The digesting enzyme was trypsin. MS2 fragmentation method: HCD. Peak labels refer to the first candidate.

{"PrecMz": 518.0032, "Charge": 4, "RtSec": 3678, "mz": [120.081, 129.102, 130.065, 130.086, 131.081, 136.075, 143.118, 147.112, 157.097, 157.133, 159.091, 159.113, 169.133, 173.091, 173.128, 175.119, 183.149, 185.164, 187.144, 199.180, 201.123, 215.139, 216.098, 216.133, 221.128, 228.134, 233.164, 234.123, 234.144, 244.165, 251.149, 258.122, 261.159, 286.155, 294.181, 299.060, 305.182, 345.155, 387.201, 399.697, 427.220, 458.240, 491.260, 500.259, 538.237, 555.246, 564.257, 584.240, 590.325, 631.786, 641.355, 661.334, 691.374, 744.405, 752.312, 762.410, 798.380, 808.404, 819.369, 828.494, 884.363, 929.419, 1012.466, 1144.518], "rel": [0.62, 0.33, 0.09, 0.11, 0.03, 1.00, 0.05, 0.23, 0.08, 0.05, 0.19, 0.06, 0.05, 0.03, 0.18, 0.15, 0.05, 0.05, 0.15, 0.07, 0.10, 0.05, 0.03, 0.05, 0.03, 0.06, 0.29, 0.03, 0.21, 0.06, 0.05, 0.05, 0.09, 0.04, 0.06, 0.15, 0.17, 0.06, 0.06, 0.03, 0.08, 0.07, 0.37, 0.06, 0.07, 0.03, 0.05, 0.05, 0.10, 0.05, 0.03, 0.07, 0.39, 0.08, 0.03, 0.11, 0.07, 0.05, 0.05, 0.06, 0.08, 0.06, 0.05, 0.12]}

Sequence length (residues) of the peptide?
Length: 18 residues.

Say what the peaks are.
| m/z | ion |
|---|---|
| 147.112 | y(1) +K |
| 234.144 | y(2) +S |
| 305.182 | y(3) +A |
| 491.260 | y(4) +W |
| 590.325 | y(5) +V |
| 691.374 | y(6) +T |
| 762.410 | y(7) +A |
| 261.159 | b(2) +LF |
| 798.380 | b(7) |
| 399.697 | b(7)^2+ |
| 929.419 | b(8) +M |
| 1144.518 | b(10) +TN |
| 129.102 | y(1)-H2O |
| 130.086 | y(1)-NH3 |
| 216.133 | y(2)-H2O |
| 744.405 | y(7)-H2O |
| 1012.466 | b(9)-H2O |
| 233.164 | a(2) |
| 173.091 | internal TA |
| 173.128 | internal TV-CO |
| 201.123 | internal TV |
| 216.098 | internal TN |
| 258.122 | internal WA |
| 286.155 | internal VW |
| 345.155 | internal WAS |
| 387.201 | internal TVW |
| 458.240 | internal ATVW |
| 120.081 | imm. F |
| 136.075 | imm. Y |
| 159.091 | imm. W |

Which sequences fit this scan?
1. LFTAHNNMTNYATVWASK (confidence 99%)

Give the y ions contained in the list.
y1, y2, y3, y4, y5, y6 and y7.

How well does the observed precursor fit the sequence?
The mass error is 0.0 ppm, as the calculated m/z is 518.0032.

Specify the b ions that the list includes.
b2, b7, b8 and b10.